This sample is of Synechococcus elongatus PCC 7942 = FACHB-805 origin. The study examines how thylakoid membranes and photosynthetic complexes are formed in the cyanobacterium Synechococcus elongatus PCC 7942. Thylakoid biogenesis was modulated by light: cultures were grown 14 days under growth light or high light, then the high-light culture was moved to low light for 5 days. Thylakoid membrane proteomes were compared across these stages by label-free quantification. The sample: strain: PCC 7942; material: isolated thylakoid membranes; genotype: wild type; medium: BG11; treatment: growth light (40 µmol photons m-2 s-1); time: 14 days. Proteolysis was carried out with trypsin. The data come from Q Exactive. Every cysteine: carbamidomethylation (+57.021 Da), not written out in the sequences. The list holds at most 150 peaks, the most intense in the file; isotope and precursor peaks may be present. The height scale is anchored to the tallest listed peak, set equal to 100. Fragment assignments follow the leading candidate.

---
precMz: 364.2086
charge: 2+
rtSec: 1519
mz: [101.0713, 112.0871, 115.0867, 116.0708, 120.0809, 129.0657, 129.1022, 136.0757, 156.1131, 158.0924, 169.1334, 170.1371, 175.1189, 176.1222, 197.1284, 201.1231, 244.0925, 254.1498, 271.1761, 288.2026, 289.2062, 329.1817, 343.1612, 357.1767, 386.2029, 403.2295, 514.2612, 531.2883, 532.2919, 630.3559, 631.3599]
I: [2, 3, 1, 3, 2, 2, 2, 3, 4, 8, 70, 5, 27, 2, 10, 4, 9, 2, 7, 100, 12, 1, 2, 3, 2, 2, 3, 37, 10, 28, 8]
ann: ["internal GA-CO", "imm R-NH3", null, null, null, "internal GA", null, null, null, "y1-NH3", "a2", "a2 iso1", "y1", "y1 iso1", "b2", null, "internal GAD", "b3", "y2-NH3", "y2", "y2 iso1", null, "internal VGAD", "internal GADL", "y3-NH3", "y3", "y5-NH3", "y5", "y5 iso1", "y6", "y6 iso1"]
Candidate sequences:
- PVGADLR 99%
Modifications: none | Chemical formula: C31H54N10O10 | Monoisotopic mass: 726.4024 Da | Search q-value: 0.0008 | Source protein: DUF1400 domain-containing protein (Synpcc7942_0391, Q31R96) | Measured neutral mass: 726.403 Da | Residues whose order the peaks leave open: none